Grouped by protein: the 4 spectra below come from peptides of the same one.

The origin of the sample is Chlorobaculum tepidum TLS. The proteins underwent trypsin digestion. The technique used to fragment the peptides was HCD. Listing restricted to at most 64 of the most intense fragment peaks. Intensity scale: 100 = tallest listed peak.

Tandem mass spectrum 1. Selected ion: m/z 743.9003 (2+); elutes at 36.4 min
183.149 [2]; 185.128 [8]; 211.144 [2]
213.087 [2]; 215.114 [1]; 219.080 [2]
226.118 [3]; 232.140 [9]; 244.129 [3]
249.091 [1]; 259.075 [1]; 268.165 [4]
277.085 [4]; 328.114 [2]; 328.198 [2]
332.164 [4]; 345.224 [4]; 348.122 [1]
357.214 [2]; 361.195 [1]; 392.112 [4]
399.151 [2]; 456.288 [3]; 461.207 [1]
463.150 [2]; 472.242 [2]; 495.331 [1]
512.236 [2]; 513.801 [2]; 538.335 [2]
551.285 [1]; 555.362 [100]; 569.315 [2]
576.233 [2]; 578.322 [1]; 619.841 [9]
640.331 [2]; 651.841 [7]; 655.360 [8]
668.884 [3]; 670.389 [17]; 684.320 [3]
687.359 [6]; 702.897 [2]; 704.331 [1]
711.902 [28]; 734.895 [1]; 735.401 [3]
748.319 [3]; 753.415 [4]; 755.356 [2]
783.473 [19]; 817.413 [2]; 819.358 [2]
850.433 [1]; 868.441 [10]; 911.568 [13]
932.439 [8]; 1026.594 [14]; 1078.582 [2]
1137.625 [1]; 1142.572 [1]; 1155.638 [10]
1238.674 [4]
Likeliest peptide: LAM(+15.99)EDKLDPIIGR (99%)
Annotated peaks:
  183.149 int PI-CO
  185.128 b2
  211.144 int PI
  213.087 int DP
  215.114 y2-NH3
  219.080 int AM(+15.99)
  232.140 y2
  244.129 int DK
  249.091 int M(+15.99)E-CO
  259.075 int M(+15.99)E-H2O
  268.165 b3-CH4SO
  277.085 int M(+15.99)E
  328.198 y3-NH3
  332.164 b3
  345.224 y3
  348.122 int AM(+15.99)E
  357.214 int DKL
  392.112 int M(+15.99)ED
  456.288 y8²⁺
  461.207 b4
  463.150 int AM(+15.99)ED
  472.242 int DKLD
  512.236 b5-CH4SO
  513.801 y9²⁺
  538.335 y5-NH3
  555.362 y5
  569.315 y10-H2O²⁺
  576.233 b5
  578.322 y10²⁺
  619.841 y11-CH4SO²⁺
  640.331 b6-CH4SO
  651.841 y11²⁺
  655.360 y12-CH4SO²⁺
  670.389 y6
  687.359 y12²⁺
  704.331 b6
  711.902 p-CH4SO²⁺
  734.895 p-H2O²⁺
  753.415 b7-CH4SO
  783.473 y7
  817.413 b7
  868.441 b8-CH4SO
  911.568 y8
  932.439 b8
  1026.594 y9
  1078.582 b10-CH4SO
  1137.625 y10-H2O
  1142.572 b10
  1155.638 y10
  1238.674 y11-CH4SO

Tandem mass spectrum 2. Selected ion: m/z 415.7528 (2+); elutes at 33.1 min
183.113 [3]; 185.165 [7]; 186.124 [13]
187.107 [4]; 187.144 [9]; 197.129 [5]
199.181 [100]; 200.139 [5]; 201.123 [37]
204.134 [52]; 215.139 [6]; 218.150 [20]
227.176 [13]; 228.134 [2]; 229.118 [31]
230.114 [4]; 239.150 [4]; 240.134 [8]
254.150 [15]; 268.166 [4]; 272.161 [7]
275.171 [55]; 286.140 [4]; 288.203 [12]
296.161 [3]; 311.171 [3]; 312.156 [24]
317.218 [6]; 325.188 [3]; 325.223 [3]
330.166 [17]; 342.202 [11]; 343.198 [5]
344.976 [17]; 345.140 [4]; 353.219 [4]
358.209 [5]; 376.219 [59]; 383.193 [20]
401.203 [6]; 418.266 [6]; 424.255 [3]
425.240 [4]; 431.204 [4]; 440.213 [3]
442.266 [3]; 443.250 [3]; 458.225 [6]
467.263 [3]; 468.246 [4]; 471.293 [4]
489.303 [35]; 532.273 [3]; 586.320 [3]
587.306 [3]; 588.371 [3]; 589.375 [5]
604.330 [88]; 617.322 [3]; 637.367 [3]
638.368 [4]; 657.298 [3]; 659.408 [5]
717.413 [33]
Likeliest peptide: IIDITAGK (99%)
Annotated peaks:
  186.124 y2-H2O
  187.107 y2-NH3
  187.144 int IT-CO
  197.129 int IT-H2O
  199.181 a2
  201.123 int ID-CO
  204.134 y2
  215.139 int IT
  227.176 b2
  229.118 int ID
  230.114 int TAG
  275.171 y3
  312.156 int DIT-H2O
  330.166 int DIT
  342.202 b3
  343.198 int ITAG
  358.209 y4-H2O
  376.219 y4
  401.203 int DITA
  443.250 int IDIT
  471.293 y5-H2O
  489.303 y5
  586.320 y6-H2O
  587.306 y6-NH3
  604.330 y6
  717.413 y7

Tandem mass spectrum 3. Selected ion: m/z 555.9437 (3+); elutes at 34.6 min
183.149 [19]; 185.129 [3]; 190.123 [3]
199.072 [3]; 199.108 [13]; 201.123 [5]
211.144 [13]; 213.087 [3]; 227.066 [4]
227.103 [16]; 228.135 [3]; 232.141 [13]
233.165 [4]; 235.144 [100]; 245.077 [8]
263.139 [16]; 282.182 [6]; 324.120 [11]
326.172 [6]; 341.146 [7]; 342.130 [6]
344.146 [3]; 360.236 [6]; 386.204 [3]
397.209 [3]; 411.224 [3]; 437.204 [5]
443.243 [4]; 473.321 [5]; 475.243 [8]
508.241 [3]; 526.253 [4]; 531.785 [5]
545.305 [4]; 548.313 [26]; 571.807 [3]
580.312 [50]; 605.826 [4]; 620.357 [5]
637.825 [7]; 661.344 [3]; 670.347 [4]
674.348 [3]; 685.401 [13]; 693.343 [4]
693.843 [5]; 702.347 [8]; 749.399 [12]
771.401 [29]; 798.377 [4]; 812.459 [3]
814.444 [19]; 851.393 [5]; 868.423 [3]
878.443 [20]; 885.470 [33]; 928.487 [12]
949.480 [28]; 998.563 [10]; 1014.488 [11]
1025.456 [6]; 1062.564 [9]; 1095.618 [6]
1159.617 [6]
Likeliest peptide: YVEDPLAEEM(+15.99)LKGR (99%)
Annotated peaks:
  183.149 int PL-CO
  185.129 int LA
  211.144 int PL
  213.087 int DP
  227.066 int ED-H2O
  232.141 y2
  235.144 a2
  245.077 int ED
  263.139 b2
  282.182 int PLA
  324.120 int EDP-H2O
  326.172 int DPL
  342.130 int EDP
  344.146 int VED
  360.236 y3
  397.209 int DPLA
  411.224 int PLAE
  443.243 y8-CH4SO²⁺
  473.321 y4
  475.243 y8²⁺
  531.785 y9²⁺
  548.313 y10-CH4SO²⁺
  580.312 y10²⁺
  605.826 y11-CH4SO²⁺
  620.357 y5
  637.825 y11²⁺
  670.347 y12-CH4SO²⁺
  685.401 y6-CH4SO
  693.343 y12-H2O²⁺
  693.843 y12-H2O²⁺+i
  702.347 y12²⁺
  749.399 y6
  814.444 y7-CH4SO
  878.443 y7
  949.480 y8
  998.563 y9-CH4SO
  1062.564 y9
  1095.618 y10-CH4SO
  1159.617 y10

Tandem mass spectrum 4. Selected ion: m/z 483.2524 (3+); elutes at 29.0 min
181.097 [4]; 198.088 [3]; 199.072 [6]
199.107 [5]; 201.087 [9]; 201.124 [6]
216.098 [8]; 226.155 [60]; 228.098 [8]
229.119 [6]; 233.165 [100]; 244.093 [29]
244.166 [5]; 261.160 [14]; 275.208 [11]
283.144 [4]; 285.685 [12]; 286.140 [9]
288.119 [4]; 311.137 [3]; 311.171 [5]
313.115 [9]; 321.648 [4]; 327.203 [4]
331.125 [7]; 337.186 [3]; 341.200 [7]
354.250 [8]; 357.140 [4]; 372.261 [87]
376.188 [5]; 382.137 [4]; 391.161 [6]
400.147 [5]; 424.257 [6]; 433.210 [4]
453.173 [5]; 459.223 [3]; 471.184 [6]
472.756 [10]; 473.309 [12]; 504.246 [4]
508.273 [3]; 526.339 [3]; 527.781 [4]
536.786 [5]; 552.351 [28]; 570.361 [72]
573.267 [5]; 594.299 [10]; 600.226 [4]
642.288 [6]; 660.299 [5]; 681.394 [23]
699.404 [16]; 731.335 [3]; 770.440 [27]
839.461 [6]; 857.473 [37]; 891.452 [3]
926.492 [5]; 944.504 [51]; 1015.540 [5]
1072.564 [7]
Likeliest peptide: FLDGASSAEPTPKK (99%)
Annotated peaks:
  181.097 int PT-H2O
  198.088 int GAS-H2O
  199.107 int PT
  201.087 int AE
  201.124 int LD-CO
  216.098 int GAS
  226.155 int PK
  229.119 int LD
  233.165 a2
  244.093 int DGA
  261.160 b2
  275.208 y2
  285.685 y5²⁺
  286.140 int LDG
  288.119 int SAE
  327.203 int TPK
  331.125 int DGAS
  341.200 y6-H2O²⁺
  354.250 y3-H2O
  372.261 y3
  376.188 b3
  424.257 int PTPK
  433.210 b4
  472.756 y9²⁺
  473.309 y4
  504.246 b5
  508.273 y10²⁺
  527.781 y11-H2O²⁺
  536.786 y11²⁺
  552.351 y5-H2O
  570.361 y5
  573.267 b6-H2O
  594.299 y12²⁺
  660.299 b7-H2O
  681.394 y6-H2O
  699.404 y6
  731.335 b8-H2O
  770.440 y7
  839.461 y8-H2O
  857.473 y8
  926.492 y9-H2O
  944.504 y9
  1015.540 y10
  1072.564 y11

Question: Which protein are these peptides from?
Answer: ATP-dependent Clp protease, ATP-binding subunit ClpC (clpC, Q8KFX9).

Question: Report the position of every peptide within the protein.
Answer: LAMEDKLDPIIGR (195-207), IIDITAGK (748-755), YVEDPLAEEMLKGR (798-811), FLDGASSAEPTPKK (831-844).

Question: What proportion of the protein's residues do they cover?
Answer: 49 of 854 amino acid residues (6%).